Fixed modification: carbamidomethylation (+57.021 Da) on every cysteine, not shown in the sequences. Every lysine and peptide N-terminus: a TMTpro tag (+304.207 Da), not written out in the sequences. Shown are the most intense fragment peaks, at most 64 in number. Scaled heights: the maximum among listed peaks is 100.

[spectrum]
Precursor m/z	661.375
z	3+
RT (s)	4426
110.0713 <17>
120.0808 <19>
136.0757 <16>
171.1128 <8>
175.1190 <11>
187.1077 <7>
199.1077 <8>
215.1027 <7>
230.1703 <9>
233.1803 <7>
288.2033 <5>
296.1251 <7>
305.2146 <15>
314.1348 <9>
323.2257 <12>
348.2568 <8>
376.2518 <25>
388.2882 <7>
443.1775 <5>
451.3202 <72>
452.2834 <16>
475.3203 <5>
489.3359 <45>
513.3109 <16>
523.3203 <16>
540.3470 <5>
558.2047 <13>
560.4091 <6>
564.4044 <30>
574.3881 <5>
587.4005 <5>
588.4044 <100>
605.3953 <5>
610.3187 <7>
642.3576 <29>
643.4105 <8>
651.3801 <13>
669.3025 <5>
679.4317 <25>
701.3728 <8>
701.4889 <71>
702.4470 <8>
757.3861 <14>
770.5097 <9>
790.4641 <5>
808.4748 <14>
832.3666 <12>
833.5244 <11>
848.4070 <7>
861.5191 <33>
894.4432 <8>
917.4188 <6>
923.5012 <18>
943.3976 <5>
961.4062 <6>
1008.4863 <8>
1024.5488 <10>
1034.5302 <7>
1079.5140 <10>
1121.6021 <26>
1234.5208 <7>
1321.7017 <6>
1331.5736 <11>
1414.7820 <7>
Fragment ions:
451.3202,y_1 +K
564.4044,y_2 +L
679.4317,y_3 +D
808.4748,y_4 +E
923.5012,y_5 +D
1024.5488,y_6 +T
1121.6021,y_7 +P
376.2518,b_1 +A
489.3359,b_2 +I
588.4044,b_3 +V
701.4889,b_4 +I
861.5191,b_5 +C
790.4641,y_4-18
348.2568,a_1
560.4091,a_3
833.5244,a_5
171.1128,int. PT-28
199.1077,int. PT
296.1251,int. PTD-18
314.1348,int. PTD
443.1775,int. PTDE
558.2047,int. PTDED
305.2146,intact tag
Likeliest peptide: AIVICPTDEDLK (99%)
Elemental formula: C75[13C]14H150N16[15N]4O27S
Monoisotopic mass: 1981.1051 Da
Bonds covered: 11 of 11
Protein's organism: Rattus norvegicus
Residues the ladder does not order: none

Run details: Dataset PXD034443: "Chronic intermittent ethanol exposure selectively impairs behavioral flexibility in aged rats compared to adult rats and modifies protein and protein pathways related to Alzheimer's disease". Sample: Rattus norvegicus. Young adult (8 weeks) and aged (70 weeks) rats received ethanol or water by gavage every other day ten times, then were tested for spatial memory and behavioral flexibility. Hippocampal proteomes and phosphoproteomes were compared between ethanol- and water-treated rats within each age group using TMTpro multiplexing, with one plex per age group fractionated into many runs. Experimental condition: material: hippocampus; time: aged (70 weeks old at start); tmt mix: ethanol gavage and water gavage rats; fraction: 1. Protease for the digest: trypsin. Data acquired on Q Exactive HF.